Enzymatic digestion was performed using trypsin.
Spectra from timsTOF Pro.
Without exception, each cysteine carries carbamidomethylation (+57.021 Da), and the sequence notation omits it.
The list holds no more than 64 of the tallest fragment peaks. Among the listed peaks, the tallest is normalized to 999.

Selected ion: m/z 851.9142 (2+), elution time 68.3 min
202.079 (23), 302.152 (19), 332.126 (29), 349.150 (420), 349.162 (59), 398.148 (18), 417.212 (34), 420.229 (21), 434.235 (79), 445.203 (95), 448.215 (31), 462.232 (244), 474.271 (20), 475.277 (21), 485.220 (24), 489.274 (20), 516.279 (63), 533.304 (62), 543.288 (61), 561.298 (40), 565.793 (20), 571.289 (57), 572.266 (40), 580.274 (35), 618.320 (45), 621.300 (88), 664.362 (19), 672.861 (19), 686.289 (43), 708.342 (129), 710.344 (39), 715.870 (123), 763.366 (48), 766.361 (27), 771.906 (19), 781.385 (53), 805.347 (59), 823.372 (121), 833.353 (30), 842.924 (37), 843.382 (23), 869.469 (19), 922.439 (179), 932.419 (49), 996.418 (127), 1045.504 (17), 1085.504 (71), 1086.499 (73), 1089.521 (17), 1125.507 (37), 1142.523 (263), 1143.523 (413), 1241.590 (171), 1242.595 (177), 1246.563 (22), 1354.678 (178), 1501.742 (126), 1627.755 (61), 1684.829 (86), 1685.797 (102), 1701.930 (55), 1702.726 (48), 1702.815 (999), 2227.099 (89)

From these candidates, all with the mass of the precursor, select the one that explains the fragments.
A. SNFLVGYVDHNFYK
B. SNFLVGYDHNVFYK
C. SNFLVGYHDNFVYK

Answer A: SNFLVGYVDHNFYK.

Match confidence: 0.99
Interpreted peaks: 571.289 y4, 708.342 y5, 823.372 y6, 922.439 y7, 1085.504 y8, 1142.523 y9, 1241.590 y10, 621.300 y10²⁺, 1354.678 y11, 1501.742 y12, 202.079 b2, 349.150 b3, 462.232 b4, 561.298 b5, 618.320 b6, 781.385 b7, 1246.563 b11, 805.347 y6-H2O, 1125.507 y9-NH3, 332.126 b3-NH3, 445.203 b4-NH3, 543.288 b5-H2O, 763.366 b7-H2O, 434.235 a4, 533.304 a5, 1702.815 p, 474.271 internal NFLV, 1086.499 y8 M+1, 1242.595 y10 M+1